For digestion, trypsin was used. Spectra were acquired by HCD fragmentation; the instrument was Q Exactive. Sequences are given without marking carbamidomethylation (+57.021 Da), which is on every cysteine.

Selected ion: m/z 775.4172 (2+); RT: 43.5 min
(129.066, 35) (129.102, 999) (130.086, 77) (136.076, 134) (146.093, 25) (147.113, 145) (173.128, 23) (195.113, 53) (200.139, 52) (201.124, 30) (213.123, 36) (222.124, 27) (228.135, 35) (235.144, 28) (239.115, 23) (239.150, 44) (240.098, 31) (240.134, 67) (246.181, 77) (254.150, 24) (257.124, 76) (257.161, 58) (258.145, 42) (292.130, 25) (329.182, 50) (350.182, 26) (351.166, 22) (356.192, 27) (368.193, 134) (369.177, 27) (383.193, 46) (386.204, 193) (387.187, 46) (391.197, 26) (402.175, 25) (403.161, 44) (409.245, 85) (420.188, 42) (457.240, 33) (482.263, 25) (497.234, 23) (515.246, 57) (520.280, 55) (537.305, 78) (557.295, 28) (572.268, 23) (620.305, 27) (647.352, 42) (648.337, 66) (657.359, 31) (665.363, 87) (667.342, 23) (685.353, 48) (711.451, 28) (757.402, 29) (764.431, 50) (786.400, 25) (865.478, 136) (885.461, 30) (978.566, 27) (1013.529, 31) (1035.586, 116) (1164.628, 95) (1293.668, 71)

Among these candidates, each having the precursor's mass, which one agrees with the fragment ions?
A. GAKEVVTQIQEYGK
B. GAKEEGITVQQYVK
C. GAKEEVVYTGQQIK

B: GAKEEGITVQQYVK. Per candidate, the matched b and y ions number 6 for A, 20 for B and 8 for C.

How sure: 0.99
Peak assignments: 147.113 -> y1+, 246.181 -> y2+, 409.245 -> y3+, 537.305 -> y4+, 665.363 -> y5+, 764.431 -> y6+, 865.478 -> y7+, 978.566 -> y8+, 1035.586 -> y9+, 1164.628 -> y10+, 1293.668 -> y11+, 129.066 -> b2+, 257.161 -> b3+, 386.204 -> b4+, 515.246 -> b5+, 572.268 -> b6+, 685.353 -> b7+, 786.400 -> b8+, 885.461 -> b9+, 1013.529 -> b10+, 129.102 -> y1-H2O+, 130.086 -> y1-NH3+, 520.280 -> y4-NH3+, 648.337 -> y5-NH3+, 239.150 -> b3-H2O+, 240.134 -> b3-NH3+, 368.193 -> b4-H2O+, 369.177 -> b4-NH3+, 497.234 -> b5-H2O+, 667.342 -> b7-H2O+, 657.359 -> a7+, 173.128 -> internal TV-CO, 200.139 -> internal AK, 201.124 -> internal TV, 228.135 -> internal VQ, 257.124 -> internal QQ, 258.145 -> internal KE, 292.130 -> internal QY, 329.182 -> internal AKE, 356.192 -> internal VQQ, 387.187 -> internal KEE, 391.197 -> internal QYV, 420.188 -> internal QQY, 457.240 -> internal TVQQ, 136.076 -> Y immonium